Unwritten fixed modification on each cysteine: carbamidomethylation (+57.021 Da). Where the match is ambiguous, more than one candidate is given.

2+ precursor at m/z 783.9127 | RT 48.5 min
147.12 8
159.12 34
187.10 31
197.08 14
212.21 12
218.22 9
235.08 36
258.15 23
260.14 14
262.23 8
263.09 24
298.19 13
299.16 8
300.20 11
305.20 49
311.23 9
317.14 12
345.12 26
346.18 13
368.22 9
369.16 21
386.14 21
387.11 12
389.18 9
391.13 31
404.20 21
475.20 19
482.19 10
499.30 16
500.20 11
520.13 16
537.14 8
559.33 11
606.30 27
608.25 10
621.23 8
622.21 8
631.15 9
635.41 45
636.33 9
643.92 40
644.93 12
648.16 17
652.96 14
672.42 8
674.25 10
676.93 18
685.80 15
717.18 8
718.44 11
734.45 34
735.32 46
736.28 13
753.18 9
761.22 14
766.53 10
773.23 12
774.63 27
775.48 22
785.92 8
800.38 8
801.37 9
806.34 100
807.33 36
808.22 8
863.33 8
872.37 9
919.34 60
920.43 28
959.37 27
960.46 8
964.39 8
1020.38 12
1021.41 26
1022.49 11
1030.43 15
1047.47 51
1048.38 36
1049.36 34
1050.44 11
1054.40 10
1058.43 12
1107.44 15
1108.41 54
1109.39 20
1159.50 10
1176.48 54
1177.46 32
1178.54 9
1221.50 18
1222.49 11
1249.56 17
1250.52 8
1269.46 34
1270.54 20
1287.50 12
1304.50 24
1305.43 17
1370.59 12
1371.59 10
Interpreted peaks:
mz,ion
345.12,y2
559.33,y4
674.25,y5
773.23,y6
872.37,y7
959.37,y8
1058.43,y9
1269.46,y11
635.41,y11(2+)
1370.59,y12
685.80,y12(2+)
734.45,y13(2+)
197.08,b2
298.19,b3
608.25,b6
960.46,y8 M+1
1270.54,y11 M+1
1371.59,y12 M+1
Top candidate: VPTPNVSVVDLTCR[Label:13C(6)15N(4)]
Match probability: 90%
Modified residues: a heavy SILAC label on R14; Molecular formula: C60[13C]6H113N15[15N]4O22S; Error: -0.2 ppm; Matched intensity: 17%; Cleavages seen: 10 of 13; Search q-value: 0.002

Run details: The sample was sourced from Sus scrofa domesticus. The sample: material: articular cartilage explant; medium: SILAC DMEM with 10% dialyzed FBS, heavy arginine and lysine. Digested with trypsin. The peptide ions were fragmented by HCD; the mass spectrometer was Orbitrap Fusion Lumos. Fragment m/z values are accurate only to about 0.5.